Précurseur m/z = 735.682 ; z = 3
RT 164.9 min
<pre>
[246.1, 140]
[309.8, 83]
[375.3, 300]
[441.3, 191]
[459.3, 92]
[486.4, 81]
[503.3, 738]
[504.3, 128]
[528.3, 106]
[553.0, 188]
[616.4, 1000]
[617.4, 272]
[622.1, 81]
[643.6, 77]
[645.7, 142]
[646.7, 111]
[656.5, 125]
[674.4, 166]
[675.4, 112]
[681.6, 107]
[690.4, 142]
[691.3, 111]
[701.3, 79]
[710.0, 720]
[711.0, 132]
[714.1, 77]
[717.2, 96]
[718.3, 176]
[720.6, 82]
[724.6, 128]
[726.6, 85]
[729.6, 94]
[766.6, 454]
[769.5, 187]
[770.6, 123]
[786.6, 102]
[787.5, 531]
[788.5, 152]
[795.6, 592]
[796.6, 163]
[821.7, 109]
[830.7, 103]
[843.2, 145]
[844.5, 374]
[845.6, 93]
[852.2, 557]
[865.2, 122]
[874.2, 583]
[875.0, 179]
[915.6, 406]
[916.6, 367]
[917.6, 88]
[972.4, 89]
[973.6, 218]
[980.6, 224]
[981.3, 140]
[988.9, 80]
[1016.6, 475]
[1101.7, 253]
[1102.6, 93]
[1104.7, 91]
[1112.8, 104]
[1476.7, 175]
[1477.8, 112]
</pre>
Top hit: ETDISQIQGEMEDIIQEAR (0.99)
Molecular formula: C90H149N25O37S
Theoretical neutral mass: 2204.0267 Da
Matched intensity: 70%
Precursor neutral mass: 2204.024 Da
Termini: one end was not made by the enzyme
Order not fixed by the main ion series: E1-I4, G9-E10, A18-R19
Peak assignments:
y2: 246.1
y3: 375.3
b4-H2O: 441.3
b4: 459.3
y4: 503.3
y4 isotope: 504.3
b5-H2O: 528.3
y9 2+: 553.0
y5: 616.4
b6-H2O: 656.5
b6: 674.4
b12 2+: 681.6
y12 2+: 710.0
y6: 729.6
y13 2+: 766.6
b7-H2O: 769.5
b14-H2O 2+: 786.6
b7: 787.5
b7 isotope: 788.5
b14 2+: 795.6
y14 2+: 830.7
b15-H2O 2+: 843.2
y7: 844.5
y7 isotope: 845.6
b15 2+: 852.2
y15 2+: 874.2
b8: 915.6
y8: 973.6
b17 2+: 980.6
b10: 1101.7
b10 isotope: 1102.6
y9: 1104.7
b13: 1476.7
b13 isotope: 1477.8

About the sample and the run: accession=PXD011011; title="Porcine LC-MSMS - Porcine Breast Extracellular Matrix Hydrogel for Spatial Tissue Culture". The sample analysed here came from Sus scrofa domesticus. The sample: material: decellularized breast fatty tissue extracellular matrix. The peptides result from digestion with trypsin. Instrument for these spectra: LTQ Orbitrap Elite. Low-resolution MS/MS; allow 0.5 m/z on fragment masses.